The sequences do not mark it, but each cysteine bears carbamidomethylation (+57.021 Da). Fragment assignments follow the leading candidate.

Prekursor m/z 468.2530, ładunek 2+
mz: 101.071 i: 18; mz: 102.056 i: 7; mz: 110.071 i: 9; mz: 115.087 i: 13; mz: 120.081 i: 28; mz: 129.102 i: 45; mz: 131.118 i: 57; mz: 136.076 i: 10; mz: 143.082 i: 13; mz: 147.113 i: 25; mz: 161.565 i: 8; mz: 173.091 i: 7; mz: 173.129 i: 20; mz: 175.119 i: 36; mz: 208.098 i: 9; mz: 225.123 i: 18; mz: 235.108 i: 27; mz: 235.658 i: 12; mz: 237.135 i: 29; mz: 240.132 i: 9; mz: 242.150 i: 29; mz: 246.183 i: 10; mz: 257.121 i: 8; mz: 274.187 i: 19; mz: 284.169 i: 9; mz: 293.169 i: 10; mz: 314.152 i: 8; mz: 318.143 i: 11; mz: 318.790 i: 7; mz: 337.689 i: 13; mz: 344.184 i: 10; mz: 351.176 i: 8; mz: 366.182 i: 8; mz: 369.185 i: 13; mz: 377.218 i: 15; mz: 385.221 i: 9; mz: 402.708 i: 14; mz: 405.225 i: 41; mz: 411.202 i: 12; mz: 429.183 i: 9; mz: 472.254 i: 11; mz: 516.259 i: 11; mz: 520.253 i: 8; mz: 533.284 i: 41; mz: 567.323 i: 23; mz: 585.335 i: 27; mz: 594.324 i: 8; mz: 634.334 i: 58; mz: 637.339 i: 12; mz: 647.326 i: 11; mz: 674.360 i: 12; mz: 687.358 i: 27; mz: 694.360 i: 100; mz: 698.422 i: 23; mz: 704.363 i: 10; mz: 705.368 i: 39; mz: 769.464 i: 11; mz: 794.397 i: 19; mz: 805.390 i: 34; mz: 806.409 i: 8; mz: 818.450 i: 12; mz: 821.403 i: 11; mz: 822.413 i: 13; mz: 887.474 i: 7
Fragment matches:
Q immonium	101.071
y(1)-H2O	129.102
Y immonium	136.076
y(1)	147.113
b(2)-NH3	225.123
b(2)	242.150
y(2)	246.183
int(GPY)	318.143
y(3)	377.218
y(5)	637.339
y(6)	694.360
y(7)-NH3	805.390
y(7)	822.413
Proposed peptide: LQGPYMVK
Match confidence: confident, 99%
Other possibilities: none close
Modified residues: none
Molecular formula: C43H70N10O11S
Monoisotopic mass: 934.4946 Da
Matched intensity: 28%
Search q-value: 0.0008
Order taken from the database: P4-Y5
Another precursor seems to contribute: KQQISLATQMVR, charge 3, m/z 468.26; its peaks: y(1) 175.119, y(2) 274.187, b(3) 385.221, y(3) 405.225, y(4) 533.284, b(5) 585.335, y(5) 634.334, b(6) 698.422, y(6) 705.368

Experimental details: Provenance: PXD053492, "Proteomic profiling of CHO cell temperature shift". Species: Cricetulus griseus. Conditions of this sample: strain: CHO-K1 (monoclonal antibody producing); material: cells; medium: SFM-II; treatment: 37 °C (no shift). enzyme=trypsin. Precursors were fragmented using HCD; instrument: Orbitrap Eclipse.